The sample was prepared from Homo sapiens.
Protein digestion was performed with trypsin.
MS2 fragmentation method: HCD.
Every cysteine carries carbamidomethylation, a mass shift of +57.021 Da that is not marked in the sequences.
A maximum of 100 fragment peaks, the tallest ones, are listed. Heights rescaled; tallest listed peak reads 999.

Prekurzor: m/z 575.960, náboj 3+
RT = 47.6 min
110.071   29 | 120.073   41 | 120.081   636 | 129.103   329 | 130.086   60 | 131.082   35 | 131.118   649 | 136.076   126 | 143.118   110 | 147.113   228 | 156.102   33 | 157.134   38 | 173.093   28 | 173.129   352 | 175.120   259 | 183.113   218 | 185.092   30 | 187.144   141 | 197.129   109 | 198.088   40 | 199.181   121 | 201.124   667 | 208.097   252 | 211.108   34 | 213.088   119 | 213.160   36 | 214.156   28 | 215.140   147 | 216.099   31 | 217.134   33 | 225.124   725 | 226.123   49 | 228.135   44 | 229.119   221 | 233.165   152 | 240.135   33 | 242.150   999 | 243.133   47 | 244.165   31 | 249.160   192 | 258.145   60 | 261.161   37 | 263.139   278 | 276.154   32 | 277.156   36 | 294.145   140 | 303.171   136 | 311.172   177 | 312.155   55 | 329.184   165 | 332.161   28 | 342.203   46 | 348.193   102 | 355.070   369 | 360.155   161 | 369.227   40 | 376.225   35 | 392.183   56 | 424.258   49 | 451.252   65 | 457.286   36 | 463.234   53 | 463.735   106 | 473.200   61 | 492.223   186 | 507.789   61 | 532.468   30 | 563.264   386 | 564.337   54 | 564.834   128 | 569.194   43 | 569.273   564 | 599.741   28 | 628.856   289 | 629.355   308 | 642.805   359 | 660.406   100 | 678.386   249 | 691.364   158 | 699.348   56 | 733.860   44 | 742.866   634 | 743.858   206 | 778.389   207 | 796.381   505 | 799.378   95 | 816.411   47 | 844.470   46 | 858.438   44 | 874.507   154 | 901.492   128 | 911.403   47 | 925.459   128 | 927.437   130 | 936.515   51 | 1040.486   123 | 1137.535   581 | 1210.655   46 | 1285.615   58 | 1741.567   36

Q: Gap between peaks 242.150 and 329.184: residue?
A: The residue matching the gap of 87.034 is serine (S), residue mass 87.032.

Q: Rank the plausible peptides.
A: LQSIFPDFSKAGMER
P(correct): 0.99
Alternatives: none in contention

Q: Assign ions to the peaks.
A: 120.081 is Imm-F; 173.129 is internal-SI-CO; 175.120 is y1; 183.113 is internal-SI-H2O; 185.092 is internal-PD-CO; 198.088 is internal-QS-H2O; 201.124 is internal-SI; 213.088 is internal-PD; 214.156 is a2; 216.099 is internal-QS; 225.124 is b2-NH3; 233.165 is internal-IF-CO; 242.150 is b2; 261.161 is internal-IF; 311.172 is b3-H2O; 312.155 is b3-NH3; 329.184 is b3; 348.193 is internal-SIF; 360.155 is internal-FPD; 424.258 is b4-H2O; 463.234 is y8^2; 492.223 is y4; 563.264 is y5; 569.273 is y10^2; 642.805 is y11^2; 691.364 is y6; 699.348 is y12^2; 733.860 is y13-H2O^2; 742.866 is y13^2; 778.389 is y7; 925.459 is y8; 1040.486 is y9; 1137.535 is y10

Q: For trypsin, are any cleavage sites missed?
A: 1: after K10.

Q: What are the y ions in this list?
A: y1, y4, y5, y6, y7, y8, y9, y10, y11, y12 and y13.

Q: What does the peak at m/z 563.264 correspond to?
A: m/z 563.264 is identified as y5, representing the last 5 residues (AGMER), charge 1+.

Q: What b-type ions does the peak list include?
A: b2 and b3.